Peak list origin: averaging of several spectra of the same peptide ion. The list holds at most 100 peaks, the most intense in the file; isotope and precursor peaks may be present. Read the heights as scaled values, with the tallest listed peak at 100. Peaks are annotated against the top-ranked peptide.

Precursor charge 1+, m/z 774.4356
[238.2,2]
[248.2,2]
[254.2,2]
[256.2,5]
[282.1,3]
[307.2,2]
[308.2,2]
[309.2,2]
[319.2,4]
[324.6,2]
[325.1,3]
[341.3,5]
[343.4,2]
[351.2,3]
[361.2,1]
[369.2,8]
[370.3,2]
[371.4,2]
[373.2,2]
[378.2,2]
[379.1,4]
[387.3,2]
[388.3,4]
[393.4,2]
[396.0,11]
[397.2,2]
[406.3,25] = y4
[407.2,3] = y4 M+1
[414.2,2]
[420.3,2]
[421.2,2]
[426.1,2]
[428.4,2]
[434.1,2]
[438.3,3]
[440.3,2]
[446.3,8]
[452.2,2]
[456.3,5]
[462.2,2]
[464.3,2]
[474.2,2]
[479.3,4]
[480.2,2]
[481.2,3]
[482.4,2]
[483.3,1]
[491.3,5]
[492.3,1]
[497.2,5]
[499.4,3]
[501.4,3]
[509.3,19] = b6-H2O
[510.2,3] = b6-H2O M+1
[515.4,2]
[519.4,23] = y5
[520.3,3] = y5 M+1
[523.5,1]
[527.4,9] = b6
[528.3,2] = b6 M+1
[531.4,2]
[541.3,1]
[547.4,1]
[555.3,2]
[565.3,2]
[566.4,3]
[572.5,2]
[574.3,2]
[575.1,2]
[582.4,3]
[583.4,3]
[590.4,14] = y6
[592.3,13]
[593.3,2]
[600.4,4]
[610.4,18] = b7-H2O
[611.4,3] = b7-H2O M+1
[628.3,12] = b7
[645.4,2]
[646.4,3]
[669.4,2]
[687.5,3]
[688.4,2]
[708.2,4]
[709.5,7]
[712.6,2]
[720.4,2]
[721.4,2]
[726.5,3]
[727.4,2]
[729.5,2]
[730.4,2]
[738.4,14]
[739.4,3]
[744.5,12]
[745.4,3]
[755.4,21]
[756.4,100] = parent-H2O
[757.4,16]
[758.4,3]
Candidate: SPAISATK, probability 99%
Modified residues: none
Explained intensity: 44%
Backbone bonds with an ion: 5 of 7
Protein's organism: Escherichia coli
Order taken from the database: S1-P2, S5-A6

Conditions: Taxonomy: Escherichia coli. Fragment ions were generated by CID. Fragment masses are of low resolution, good to about 0.5 m/z.